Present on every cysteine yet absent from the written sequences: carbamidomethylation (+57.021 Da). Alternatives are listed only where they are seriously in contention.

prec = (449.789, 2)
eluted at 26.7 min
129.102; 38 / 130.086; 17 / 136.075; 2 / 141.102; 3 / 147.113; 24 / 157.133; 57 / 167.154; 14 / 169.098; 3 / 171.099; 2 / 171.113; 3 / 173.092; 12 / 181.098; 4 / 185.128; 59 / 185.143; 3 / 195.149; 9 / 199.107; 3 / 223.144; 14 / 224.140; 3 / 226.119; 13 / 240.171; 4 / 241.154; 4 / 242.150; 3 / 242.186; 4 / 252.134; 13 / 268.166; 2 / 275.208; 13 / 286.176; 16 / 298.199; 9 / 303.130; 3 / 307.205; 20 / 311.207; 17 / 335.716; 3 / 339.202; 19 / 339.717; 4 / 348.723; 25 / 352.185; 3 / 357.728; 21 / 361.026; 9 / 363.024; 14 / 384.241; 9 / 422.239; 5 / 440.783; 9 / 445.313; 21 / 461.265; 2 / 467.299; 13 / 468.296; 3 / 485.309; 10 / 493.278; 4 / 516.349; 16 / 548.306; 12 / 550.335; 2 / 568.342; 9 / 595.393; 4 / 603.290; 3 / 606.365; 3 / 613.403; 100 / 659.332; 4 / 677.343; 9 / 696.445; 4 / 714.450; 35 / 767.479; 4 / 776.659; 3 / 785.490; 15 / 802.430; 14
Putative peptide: LATPAGLKK 0.99
PTMs: none
Calculated mass: 897.5648 Da
Explained intensity: 74%
Bonds covered: 7 of 8
Protein: DNA polymerase delta subunit 3 (POLD3, Q15054)
Taxon: Homo sapiens
Precursor neutral mass: 897.563 Da
Residues the ladder does not order: G6-L7
Peak annotations:
613.403  y6
185.128  b2
157.133  a2
129.102  y1-18
714.450  y7
348.723  y7-18^2
147.113  y1
357.728  y7^2
445.313  y4
307.205  y6^2
339.202  internal PAGL
130.086  y1-17
516.349  y5
286.176  b3
785.490  y8
226.119  internal PAG
275.208  y2
467.299  internal PAGLK
173.092  internal AT
384.241  y8-18^2
440.783  parent-18^2
767.479  y8-18
493.278  b6-18
181.098  internal TP-18
242.186  internal LK
696.445  y7-18
141.102  internal PA-28
171.113  internal GL
199.107  internal TP
242.150  internal AGL
169.098  internal PA
606.365  b7-18
268.166  b3-18

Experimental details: The sample was sourced from Homo sapiens. Digested with trypsin. For these spectra the fragmentation method was HCD.